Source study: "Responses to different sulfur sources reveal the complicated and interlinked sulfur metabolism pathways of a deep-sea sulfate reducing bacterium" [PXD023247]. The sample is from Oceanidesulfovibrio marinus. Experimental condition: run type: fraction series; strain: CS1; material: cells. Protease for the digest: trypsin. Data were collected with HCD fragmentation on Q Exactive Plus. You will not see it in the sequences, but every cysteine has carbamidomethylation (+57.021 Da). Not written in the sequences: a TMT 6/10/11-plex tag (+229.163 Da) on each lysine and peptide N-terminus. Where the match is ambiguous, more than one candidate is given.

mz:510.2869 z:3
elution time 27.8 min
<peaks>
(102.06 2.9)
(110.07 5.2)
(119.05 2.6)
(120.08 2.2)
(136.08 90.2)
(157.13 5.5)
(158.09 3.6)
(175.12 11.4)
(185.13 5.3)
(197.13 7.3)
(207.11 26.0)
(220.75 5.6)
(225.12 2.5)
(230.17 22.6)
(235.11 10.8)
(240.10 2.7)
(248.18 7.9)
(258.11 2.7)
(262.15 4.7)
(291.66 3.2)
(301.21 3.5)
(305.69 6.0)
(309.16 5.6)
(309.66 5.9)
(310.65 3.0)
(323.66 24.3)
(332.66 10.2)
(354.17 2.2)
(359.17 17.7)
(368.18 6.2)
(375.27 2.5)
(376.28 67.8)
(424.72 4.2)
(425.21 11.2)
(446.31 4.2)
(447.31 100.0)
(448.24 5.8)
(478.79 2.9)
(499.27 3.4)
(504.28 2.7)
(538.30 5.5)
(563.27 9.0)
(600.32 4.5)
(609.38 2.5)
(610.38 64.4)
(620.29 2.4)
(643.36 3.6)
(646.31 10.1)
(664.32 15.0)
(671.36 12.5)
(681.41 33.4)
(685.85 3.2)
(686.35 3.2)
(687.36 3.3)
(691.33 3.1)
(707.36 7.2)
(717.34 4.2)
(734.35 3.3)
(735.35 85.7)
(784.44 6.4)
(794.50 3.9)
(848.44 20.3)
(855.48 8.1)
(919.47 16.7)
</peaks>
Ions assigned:
mz,ion
136.08,Imm-Y
157.13,AL-CO internal
185.13,AL internal
207.11,AY-CO internal
230.17,whole tag
235.11,AY internal
301.21,b1
305.69,y3²⁺
376.28,y1
447.31,y2
448.24,b2
499.27,b3-CH4SO
504.28,parent-H2O³⁺
563.27,b3
600.32,b4-CH4SO
610.38,y3
646.31,b4-H2O
664.32,b4
671.36,b5-CH4SO
681.41,y4
707.36,a5
717.34,b5-H2O
735.35,b5
784.44,b6-CH4SO
794.50,y5
848.44,b6
855.48,b7-CH4SO
919.47,b7
Peptide candidates: {"AM[+15.9949]DTALAYAK": "confident"}
Molecular formula: C62[13C]8H115N13[15N]2O20S; Theoretical neutral mass: 1527.8373 Da; Precursor mass error: +1.1 ppm; Intensity explained: 77%; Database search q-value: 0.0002; Protein: Ketol-acid reductoisomerase (NADP(+)) (ilvC, A0A6P1ZGI2)